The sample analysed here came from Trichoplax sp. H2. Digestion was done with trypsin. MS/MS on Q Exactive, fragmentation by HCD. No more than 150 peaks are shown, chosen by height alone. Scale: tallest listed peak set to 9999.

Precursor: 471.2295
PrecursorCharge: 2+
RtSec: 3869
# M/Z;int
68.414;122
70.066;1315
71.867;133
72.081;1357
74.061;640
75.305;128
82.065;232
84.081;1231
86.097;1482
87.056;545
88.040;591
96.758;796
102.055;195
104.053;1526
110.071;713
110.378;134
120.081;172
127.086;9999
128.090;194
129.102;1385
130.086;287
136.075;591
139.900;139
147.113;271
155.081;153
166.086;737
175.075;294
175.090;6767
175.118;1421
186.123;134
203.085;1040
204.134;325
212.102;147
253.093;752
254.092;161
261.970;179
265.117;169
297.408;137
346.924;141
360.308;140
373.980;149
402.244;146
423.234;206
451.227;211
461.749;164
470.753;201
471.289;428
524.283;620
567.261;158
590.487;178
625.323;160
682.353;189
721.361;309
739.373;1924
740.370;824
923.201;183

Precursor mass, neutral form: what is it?
(m/z − 1.00728) × 2 = 940.444 Da.

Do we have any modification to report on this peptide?
No.

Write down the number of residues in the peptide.
Peptide length = 9 residues.

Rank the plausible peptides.
AMGGTTTFR, probability 99%

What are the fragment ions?
a_2 = 175.090, y_7 = 739.373, immonium M = 104.053, y_1 = 175.118, b_2 = 203.085, y_7 isotope = 740.370, immonium T = 74.061, y_4 = 524.283, y_7-H2O = 721.361, y_3 = 423.234, y_6 = 682.353, immonium F = 120.081, y_5 = 625.323

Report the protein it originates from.
Phosphoserine phosphatase (TRIADDRAFT_49601, B3RK08, Trichoplax adhaerens), residues 51 to 59.